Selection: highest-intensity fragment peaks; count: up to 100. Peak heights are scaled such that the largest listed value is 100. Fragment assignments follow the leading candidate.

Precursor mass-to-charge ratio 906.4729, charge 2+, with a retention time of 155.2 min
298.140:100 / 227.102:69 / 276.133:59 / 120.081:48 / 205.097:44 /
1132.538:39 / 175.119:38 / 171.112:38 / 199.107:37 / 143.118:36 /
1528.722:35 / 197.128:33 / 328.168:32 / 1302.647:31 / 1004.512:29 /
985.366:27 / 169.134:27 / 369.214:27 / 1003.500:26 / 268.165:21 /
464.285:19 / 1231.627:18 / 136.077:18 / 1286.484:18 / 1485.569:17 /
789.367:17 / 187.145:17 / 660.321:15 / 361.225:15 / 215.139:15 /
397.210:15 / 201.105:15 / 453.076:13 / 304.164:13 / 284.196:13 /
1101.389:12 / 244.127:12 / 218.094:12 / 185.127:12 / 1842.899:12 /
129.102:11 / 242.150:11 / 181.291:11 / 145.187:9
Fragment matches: {"175.12": "y1", "304.16": "y2", "660.32": "y5", "789.37": "y6", "1003.50": "y8", "1132.54": "y9", "1231.63": "y10", "1302.65": "y11", "1528.72": "y13", "171.11": "b2", "284.20": "b3", "143.12": "a2", "298.14": "int. PEA", "1004.51": "y8 iso1"}
Possible sequences:
#1 GLLPEAVETIEEQVER - 99%
Chemical formula: C78H130N20O29
Calculated mass: 1810.9313 Da
Precursor error: -0.0 ppm
Matched intensity: 40%
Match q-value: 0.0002
Species: Proteus mirabilis
Neutral mass: 1810.931 Da
Order not fixed by the main ion series: G1-L2, P4-E5, T9-I10, E12-V14

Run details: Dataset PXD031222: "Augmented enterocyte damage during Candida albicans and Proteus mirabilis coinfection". Organisms in this study: Candida albicans and Proteus mirabilis HI4320. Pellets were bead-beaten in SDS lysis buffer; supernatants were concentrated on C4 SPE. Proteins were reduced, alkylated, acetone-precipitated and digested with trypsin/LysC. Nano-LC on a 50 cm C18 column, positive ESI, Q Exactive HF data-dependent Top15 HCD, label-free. Proteolysis: trypsin. Instrument for these spectra: Q Exactive HF.